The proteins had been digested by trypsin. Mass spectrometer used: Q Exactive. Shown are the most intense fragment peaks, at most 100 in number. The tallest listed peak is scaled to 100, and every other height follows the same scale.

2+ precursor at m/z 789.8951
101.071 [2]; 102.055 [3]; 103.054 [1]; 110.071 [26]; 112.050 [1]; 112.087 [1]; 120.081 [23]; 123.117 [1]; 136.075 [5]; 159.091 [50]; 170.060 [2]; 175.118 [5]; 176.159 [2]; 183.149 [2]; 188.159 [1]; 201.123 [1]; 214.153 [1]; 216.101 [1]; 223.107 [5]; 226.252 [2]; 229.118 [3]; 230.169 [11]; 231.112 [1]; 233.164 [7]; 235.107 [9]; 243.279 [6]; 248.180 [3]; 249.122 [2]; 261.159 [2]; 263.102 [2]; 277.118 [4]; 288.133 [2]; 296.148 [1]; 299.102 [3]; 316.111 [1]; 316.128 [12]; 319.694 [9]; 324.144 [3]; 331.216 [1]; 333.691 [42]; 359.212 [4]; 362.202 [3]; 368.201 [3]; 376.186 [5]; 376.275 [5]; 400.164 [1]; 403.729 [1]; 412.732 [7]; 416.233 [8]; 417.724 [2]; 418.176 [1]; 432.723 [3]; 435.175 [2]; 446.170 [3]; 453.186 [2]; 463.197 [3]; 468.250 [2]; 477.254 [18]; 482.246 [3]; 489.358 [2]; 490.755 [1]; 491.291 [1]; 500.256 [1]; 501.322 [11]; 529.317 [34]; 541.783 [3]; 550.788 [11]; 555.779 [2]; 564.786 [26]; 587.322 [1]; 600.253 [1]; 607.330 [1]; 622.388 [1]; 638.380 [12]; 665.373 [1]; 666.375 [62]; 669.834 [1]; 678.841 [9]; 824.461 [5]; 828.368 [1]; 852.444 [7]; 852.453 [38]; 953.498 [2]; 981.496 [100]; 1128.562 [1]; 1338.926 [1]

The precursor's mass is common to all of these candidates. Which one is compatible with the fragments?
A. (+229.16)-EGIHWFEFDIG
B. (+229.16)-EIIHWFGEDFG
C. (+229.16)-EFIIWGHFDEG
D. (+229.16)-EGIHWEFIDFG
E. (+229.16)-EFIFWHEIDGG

It is D, (+229.16)-EGIHWEFIDFG. b and y ions that find a matching peak: 8 for A, 3 for B, 1 for C, 10 for D and 1 for E.

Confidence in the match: 99%
Matched peaks:
- immonium E, 102.055
- immonium H, 110.071
- immonium F, 120.081
- immonium W, 159.091
- internal ID-CO, 201.123
- y2, 223.107
- internal ID, 229.118
- intact tag, 230.169
- internal FI-CO, 233.164
- internal DF-CO, 235.107
- internal EF-CO, 249.122
- internal FI, 261.159
- internal DF, 263.102
- internal EF, 277.118
- internal WE-CO, 288.133
- internal HW-CO, 296.148
- internal WE, 316.128
- internal HW, 324.144
- a1, 331.216
- b1, 359.212
- internal FID, 376.186
- b2, 416.233
- b5-H2O++, 417.724
- internal HWE-H2O, 435.175
- internal HWE, 453.186
- internal WEF, 463.197
- b6-H2O++, 482.246
- a3, 501.322
- b3, 529.317
- b7-H2O++, 555.779
- b7++, 564.786
- internal HWEF, 600.253
- a4, 638.380
- b4, 666.375
- b9-H2O++, 669.834
- b9++, 678.841
- a5, 824.461
- b5, 852.453
- a6, 953.498
- b6, 981.496
- b7, 1128.562